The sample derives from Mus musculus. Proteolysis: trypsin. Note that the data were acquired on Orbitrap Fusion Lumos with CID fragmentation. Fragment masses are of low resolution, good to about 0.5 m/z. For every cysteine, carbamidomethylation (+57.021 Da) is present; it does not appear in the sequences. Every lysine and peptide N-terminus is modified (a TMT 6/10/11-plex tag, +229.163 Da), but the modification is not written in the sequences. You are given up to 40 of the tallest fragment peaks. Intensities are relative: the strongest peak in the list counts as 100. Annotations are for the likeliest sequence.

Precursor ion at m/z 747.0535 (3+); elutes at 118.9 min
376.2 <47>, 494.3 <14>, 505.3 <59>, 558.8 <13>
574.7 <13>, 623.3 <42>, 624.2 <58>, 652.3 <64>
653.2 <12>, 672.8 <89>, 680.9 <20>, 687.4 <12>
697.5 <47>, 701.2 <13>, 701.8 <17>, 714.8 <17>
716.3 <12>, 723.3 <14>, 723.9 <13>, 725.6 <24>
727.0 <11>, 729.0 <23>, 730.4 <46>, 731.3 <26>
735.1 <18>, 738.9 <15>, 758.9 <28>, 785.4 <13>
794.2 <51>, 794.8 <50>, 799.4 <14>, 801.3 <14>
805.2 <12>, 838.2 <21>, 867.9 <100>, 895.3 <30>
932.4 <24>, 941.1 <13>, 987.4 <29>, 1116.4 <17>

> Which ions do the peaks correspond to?
376.2 -> y1 +K; 505.3 -> y2 +E; 652.3 -> y3 +F; 723.3 -> y4 +A; 838.2 -> y5 +D; 895.3 -> y6 +G; 730.4 -> b5; 801.3 -> b6 +A; 987.4 -> b7 +W; 1116.4 -> b8 +E; 558.8 -> b8++; 623.3 -> b9++ +E; 672.8 -> b10++ +V; 701.2 -> b11++ +G; 758.9 -> b12++ +D; 794.2 -> b13++ +A; 867.9 -> b14++ +F; 932.4 -> b15++ +E; 785.4 -> b13-H2O++; 653.2 -> y3 iso1; 731.3 -> b5 iso1

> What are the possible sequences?
PNFAAAWEEVGDAFEK 0.99

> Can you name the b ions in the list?
b5, b6, b7, b8, b9, b10, b11, b12, b13, b14 and b15.